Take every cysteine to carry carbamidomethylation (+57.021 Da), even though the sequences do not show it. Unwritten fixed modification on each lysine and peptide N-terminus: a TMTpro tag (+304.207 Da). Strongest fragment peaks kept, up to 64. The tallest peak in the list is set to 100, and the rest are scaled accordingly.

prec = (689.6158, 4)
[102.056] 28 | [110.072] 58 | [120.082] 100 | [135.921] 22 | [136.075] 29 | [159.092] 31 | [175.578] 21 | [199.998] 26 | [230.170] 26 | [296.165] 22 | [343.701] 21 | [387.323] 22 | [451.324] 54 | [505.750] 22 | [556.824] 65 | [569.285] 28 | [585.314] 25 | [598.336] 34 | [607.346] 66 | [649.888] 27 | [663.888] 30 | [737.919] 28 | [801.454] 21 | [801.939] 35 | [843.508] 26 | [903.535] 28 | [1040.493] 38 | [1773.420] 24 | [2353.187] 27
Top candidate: DMKETIFELEDQVEQHR
Posterior probability: 90%
PTMs: only the fixed ones
Formula: C107[13C]14H193N27[15N]4O39S
Calculated monoisotopic mass: 2754.4144 Da
Mass error: +7.1 ppm
Intensity explained: 49%
Backbone bonds with an ion: 6 of 16
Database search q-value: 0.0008
Source protein: Cytospin-B (Specc1, Q5SXY1)
Organism: Mus musculus
Precursor neutral mass: 2754.434 Da
Fragment assignments: 569.285 [y4], 1040.493 [y8], 556.824 [b4 2+], 607.346 [b5 2+], 663.888 [b6 2+], 801.939 [b8 2+], 598.336 [b5-H2O 2+], 102.056 [immonium E], 110.072 [immonium H], 120.082 [immonium F]

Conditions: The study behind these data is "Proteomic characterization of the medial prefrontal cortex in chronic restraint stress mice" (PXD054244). Taxonomy: Mus musculus. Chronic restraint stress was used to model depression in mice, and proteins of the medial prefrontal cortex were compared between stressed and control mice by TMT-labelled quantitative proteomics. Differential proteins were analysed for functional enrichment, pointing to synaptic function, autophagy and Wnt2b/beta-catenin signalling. Experimental condition: material: medial prefrontal cortex. Proteolysis was carried out with trypsin. Instrument for these spectra: Orbitrap Fusion Lumos.